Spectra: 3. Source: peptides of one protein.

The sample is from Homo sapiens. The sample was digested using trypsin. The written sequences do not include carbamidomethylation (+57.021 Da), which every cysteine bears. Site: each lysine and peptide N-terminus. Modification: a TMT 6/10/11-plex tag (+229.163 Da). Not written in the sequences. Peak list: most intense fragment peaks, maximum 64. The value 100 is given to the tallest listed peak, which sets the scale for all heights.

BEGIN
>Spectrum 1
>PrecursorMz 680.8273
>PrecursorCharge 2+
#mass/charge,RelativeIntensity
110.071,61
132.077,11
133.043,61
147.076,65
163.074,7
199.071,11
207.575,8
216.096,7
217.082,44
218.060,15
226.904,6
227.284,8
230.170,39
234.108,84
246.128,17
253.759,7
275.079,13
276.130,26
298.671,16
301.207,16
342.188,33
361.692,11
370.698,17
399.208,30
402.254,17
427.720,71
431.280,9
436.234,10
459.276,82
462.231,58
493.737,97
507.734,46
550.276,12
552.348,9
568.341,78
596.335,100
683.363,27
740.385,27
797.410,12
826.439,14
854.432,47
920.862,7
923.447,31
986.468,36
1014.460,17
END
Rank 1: ATGHSGGGCISQ 99%
Peak identities: y1 147.08, y2 234.11, b1 301.21, b2 402.25, b3 459.28, b4 596.34, b5 683.36, b6 740.39, b6^2+ 370.70, b7 797.41, b7^2+ 399.21, b8 854.43, b8^2+ 427.72, b9 1014.46, b9^2+ 507.73, y2-H2O 216.10, y2-NH3 217.08, b6-H2O^2+ 361.69, a3 431.28, a4 568.34, a8 826.44, a9 986.47, internal GC 218.06, internal GGC 275.08, immonium H 110.07, immonium C(cam) 133.04, cleaved tag 230.17

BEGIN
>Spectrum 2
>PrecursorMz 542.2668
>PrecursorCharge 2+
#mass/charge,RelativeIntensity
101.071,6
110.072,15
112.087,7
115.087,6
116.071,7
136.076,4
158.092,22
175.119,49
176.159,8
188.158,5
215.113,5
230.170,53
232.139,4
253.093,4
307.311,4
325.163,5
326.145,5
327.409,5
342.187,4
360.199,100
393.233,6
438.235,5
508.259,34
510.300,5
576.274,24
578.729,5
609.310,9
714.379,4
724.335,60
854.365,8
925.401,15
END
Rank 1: YDTDQGR 99%
Peak identities: y1 175.12, y2 232.14, y3 360.20, y5 576.27, b1 393.23, b2 508.26, b3 609.31, b4 724.34, y1-NH3 158.09, y2-NH3 215.11, y3-H2O 342.19, immonium Q 101.07, immonium R-NH3 112.09, immonium Y 136.08, cleaved tag 230.17

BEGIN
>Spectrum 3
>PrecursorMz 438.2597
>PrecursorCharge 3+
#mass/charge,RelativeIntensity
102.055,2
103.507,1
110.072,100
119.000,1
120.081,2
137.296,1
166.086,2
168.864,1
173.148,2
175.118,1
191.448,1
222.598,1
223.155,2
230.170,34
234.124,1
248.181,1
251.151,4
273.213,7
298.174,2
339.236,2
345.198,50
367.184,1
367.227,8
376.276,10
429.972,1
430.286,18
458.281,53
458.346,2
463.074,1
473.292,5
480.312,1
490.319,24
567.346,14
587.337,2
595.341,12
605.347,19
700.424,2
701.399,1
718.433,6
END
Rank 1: DLHLDNK 99%
Peak identities: y1 376.28, y2 490.32, y3 605.35, y4 718.43, b1 345.20, b2 458.28, b3 595.34, b3^2+ 298.17, y2-NH3 473.29, y3-H2O 587.34, y4-H2O 700.42, y4-NH3 701.40, a2 430.29, a3 567.35, internal LH-CO 223.16, internal LH 251.15, immonium H 110.07, cleaved tag 230.17

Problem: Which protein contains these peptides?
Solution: Ketosamine-3-kinase (FN3KRP, Q9HA64).

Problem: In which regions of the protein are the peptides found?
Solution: ATGHSGGGCISQ (16-27), YDTDQGR (31-37), DLHLDNK (109-115).

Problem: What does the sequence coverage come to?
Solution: Out of 309 residues, 26; that is 8%.